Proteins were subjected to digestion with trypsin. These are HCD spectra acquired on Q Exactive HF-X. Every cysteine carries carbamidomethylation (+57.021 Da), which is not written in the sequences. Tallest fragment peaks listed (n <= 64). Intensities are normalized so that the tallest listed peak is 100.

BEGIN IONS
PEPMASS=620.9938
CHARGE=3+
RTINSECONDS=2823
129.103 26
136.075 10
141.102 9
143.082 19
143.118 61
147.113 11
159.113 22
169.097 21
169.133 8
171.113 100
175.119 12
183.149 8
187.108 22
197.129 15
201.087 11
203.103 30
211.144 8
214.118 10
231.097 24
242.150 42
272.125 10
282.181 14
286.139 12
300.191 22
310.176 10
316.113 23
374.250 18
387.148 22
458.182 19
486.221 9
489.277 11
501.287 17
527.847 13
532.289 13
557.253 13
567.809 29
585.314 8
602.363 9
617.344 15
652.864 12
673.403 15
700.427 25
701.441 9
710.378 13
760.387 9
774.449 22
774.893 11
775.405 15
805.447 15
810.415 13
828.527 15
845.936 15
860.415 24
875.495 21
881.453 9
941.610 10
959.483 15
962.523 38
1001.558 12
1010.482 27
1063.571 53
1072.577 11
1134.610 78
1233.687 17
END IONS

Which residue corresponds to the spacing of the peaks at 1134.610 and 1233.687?
A gap of 99.077 fits valine (V), residue mass 99.068.

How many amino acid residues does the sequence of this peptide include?
Residues: 19.

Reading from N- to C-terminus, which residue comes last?
Arginine, i.e. R.

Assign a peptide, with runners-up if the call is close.
1) VAAAEDAVATSTTALDKAR (confidence 99%)

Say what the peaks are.
internal AA	143.082
a2	143.118
b2	171.113
y1	175.119
internal AE	201.087
internal TT	203.103
internal AAA	214.118
b3	242.150
internal AAE	272.125
internal DAV	286.139
internal AED	316.113
y3	374.250
internal AAED	387.148
y4	489.277
y10 2+	532.289
b6	557.253
y11 2+	567.809
y5	602.363
y12 2+	617.344
y13 2+	652.864
y6	673.403
y14 2+	710.378
y7	774.449
y15 2+	774.893
y16 2+	810.415
y17 2+	845.936
y8	875.495
y18 2+	881.453
y9	962.523
y10	1063.571
y11	1134.610
y12	1233.687

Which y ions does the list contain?
y1, y3, y4, y5, y6, y7, y8, y9, y10, y11, y12, y13, y14, y15, y16, y17 and y18.

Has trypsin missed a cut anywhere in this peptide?
The enzyme failed to cut after K17, giving a count of 1.

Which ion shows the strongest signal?
m/z: 171.113 | Ion: b2 | Description: the first 2 residues (VA), charge 1+